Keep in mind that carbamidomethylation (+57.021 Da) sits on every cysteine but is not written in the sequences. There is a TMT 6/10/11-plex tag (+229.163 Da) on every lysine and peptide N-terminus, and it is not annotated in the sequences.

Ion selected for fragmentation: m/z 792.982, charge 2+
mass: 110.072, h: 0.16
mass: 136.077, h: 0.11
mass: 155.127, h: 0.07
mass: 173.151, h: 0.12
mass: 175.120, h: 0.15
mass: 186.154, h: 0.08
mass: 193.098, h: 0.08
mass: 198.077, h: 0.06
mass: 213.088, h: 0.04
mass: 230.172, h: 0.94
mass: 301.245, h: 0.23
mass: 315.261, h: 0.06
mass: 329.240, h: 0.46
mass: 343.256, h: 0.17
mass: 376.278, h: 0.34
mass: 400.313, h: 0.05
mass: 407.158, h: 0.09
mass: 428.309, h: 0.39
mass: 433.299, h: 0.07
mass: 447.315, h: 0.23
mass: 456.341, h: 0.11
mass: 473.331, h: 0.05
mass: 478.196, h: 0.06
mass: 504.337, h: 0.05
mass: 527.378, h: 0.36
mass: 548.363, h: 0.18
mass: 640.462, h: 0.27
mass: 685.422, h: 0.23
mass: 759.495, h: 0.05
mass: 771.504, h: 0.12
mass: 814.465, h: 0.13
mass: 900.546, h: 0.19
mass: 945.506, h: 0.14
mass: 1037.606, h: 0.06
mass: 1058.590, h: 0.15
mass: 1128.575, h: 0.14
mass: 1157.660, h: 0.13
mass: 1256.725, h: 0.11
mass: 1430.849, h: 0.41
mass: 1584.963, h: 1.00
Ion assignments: 110.07 imm H | 230.17 cleaved tag | 301.25 a1 | 329.24 b1 | 376.28 y1 | 400.31 a2 | 428.31 b2 | 447.32 y2 | 527.38 b3 | 548.36 y3 | 640.46 b4 | 685.42 y4 | 771.50 b5 | 814.47 y5 | 900.55 b6 | 945.51 y6 | 1037.61 b7 | 1058.59 y7 | 1157.66 y8 | 1256.73 y9 | 1584.96 prec
Call: VVVLMEHTAK
Est. probability: 99%
Mods: only the fixed ones
Molecular formula: C66[13C]8H127N15[15N]2O18S
Monoisotopic mass: 1583.9475 Da
Matched intensity: 75%
Order taken from the database: none

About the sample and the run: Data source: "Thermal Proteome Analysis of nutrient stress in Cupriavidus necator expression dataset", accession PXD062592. This sample is of Cupriavidus necator H16 origin. Enzymatic digestion was performed using trypsin. The instrument was Q Exactive. The peak lists were processed by MaxQuant, which moves fragments of known charge to their 1+ m/z.